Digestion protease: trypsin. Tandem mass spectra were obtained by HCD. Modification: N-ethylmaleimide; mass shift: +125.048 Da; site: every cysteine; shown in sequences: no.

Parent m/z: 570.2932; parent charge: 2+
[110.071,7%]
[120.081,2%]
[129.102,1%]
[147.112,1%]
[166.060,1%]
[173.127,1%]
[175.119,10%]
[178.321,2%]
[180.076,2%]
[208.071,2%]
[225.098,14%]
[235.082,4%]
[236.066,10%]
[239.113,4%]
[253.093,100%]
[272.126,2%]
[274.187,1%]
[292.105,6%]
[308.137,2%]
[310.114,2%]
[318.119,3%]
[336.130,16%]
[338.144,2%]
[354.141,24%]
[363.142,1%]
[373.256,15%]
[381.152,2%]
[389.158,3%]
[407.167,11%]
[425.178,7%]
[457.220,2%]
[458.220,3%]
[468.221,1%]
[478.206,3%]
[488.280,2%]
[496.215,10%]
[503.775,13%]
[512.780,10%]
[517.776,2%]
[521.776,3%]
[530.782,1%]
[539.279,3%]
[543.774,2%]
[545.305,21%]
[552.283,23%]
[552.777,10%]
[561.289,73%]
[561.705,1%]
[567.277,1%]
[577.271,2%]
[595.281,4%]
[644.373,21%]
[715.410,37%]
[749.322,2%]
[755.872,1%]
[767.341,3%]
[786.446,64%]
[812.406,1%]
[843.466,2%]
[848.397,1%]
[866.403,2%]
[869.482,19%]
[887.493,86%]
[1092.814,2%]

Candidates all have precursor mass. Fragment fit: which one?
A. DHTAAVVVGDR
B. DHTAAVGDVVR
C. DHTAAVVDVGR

Best fit: B

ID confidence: 0.99
Peak annotations: 110.071 (immonium H) | 175.119 (y1) | 225.098 (a2) | 235.082 (b2-18) | 239.113 (internal HT) | 253.093 (b2) | 272.126 (internal VGD) | 274.187 (y2) | 336.130 (b3-18) | 354.141 (b3) | 373.256 (y3) | 407.167 (b4-18) | 425.178 (b4) | 468.221 (a5) | 478.206 (b5-18) | 488.280 (y4) | 496.215 (b5) | 503.775 (y10-18^2) | 512.780 (y10^2) | 545.305 (y5) | 561.289 (precursor-18^2) | 577.271 (b6-18) | 595.281 (b6) | 644.373 (y6) | 715.410 (y7) | 749.322 (b8-18) | 786.446 (y8) | 848.397 (b9-18) | 866.403 (b9) | 869.482 (y9-18) | 887.493 (y9)